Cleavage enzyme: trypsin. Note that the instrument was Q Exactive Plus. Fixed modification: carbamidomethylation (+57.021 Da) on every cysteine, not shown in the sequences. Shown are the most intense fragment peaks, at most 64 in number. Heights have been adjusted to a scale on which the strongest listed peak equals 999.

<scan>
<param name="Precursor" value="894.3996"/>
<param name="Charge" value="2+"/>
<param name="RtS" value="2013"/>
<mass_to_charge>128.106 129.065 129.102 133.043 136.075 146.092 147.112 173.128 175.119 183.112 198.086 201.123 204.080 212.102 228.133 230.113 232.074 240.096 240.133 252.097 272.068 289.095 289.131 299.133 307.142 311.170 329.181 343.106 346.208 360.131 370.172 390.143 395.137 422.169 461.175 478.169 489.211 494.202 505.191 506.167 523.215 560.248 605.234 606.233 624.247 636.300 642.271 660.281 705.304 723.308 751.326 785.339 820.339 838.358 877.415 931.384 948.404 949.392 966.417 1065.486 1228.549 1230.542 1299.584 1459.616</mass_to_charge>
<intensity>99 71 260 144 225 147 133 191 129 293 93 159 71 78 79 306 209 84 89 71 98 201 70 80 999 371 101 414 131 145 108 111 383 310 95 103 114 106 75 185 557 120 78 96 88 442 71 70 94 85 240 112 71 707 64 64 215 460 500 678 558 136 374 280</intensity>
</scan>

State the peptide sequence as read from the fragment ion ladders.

For precursor m/z 894.3996 and charge 2+: neutral mass 1786.785 Da.

y series, read from the C-terminus, starting from water plus a proton (19.018):
y1 147.112: +128.094 = K
y2 307.142: +160.030 = C(+57.02)
y3 422.169: +115.027 = D
y4 523.215: +101.046 = T
y5 636.300: +113.085 = L/I
y6 751.326: +115.026 = D
y7 838.358: +87.032 = S
y8 966.417: +128.059 = Q
y9 1065.486: +99.069 = V
y10 1228.549: +163.063 = Y
y11 1299.584: +71.035 = A
y12 1459.616: +160.032 = C(+57.02)
Delta (MH+ - last y): 328.18 = a stretch that the mass alone does not identify

With a proton (1.007) as the starting point, the b ladder from the N-terminus reads:
b2 201.123: +200.116 = a gap that may be L/I + S, or T + V (this step gives no order)
b3 329.181: +128.058 = Q
b4 489.211: +160.030 = C(+57.02)
b5 560.248: +71.037 = A
b6 723.308: +163.060 = Y

What the steps support is <gap 200.116>QCAYVQSDLTDCK; they leave the rest open. I and L are not distinguished.

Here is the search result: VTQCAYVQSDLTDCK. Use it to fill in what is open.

200.116 = VT (calculated 200.116)
Whole peptide: calculated 1786.787 Da, measured 1786.785.

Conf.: near certain, 99%
Marked peaks: 129.102 y1-H2O, 133.043 immonium C(cam), 136.075 immonium Y, 147.112 y1, 173.128 a2, 183.112 b2-H2O, 201.123 b2, 204.080 internal CA-CO, 212.102 internal TQ-H2O, 228.133 internal VQ, 230.113 internal TQ, 232.074 internal CA, 289.095 internal QC, 289.131 y2-H2O, 307.142 y2, 311.170 b3-H2O, 329.181 b3, 360.131 internal QCA, 390.143 internal TQC, 395.137 internal CAY, 422.169 y3, 489.211 b4, 494.202 internal CAYV, 523.215 y4, 560.248 b5, 636.300 y5, 705.304 b6-H2O, 723.308 b6, 751.326 y6, 785.339 y13-H2O++, 838.358 y7, 948.404 y8-H2O, 949.392 y8-NH3, 966.417 y8, 1065.486 y9, 1228.549 y10, 1299.584 y11, 1459.616 y12